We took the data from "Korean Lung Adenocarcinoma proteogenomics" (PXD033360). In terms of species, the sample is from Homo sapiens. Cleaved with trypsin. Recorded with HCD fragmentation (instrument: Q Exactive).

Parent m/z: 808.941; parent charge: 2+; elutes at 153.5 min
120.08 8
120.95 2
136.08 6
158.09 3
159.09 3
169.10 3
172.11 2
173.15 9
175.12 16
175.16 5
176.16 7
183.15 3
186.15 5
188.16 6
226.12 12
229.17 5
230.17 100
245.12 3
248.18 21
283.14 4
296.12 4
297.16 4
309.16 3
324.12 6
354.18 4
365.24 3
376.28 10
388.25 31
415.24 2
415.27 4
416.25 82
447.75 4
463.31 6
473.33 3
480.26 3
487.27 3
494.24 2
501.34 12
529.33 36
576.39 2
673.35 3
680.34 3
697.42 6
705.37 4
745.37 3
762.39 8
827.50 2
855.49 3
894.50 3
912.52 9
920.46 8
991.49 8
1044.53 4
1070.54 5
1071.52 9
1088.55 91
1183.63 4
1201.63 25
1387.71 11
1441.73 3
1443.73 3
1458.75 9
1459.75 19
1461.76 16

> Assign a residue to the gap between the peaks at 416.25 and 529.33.
Taking the difference yields 113.08, in agreement with leucine or isoleucine (L/I), residue mass 113.08.

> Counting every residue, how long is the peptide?
The peptide is 13 residues long.

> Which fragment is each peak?
120.08: Imm-F, 158.09: y1-NH3, 159.09: Imm-W, 169.10: PA internal, 175.12: y1, 226.12: PQ internal, 230.17: cleaved tag, 245.12: y2-NH3, 283.14: GPQ internal, 297.16: PQA internal, 354.18: GPQA internal, 388.25: a1, 416.25: b1, 480.26: y4, 501.34: a2, 529.33: b2, 697.42: b4, 705.37: y6, 745.37: y7-NH3, 762.39: y7, 827.50: a6, 855.49: b6, 894.50: b7-H2O, 912.52: b7, 920.46: y9, 991.49: y10, 1070.54: y11-H2O, 1071.52: y11-NH3, 1088.55: y11, 1183.63: y12-H2O, 1201.63: y12

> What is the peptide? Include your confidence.
(tmt)-WLPAGTGPQAFSR - very high

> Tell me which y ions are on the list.
y1, y4, y6, y7, y9, y10, y11 and y12.

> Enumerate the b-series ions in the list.
b1, b2, b4, b6 and b7.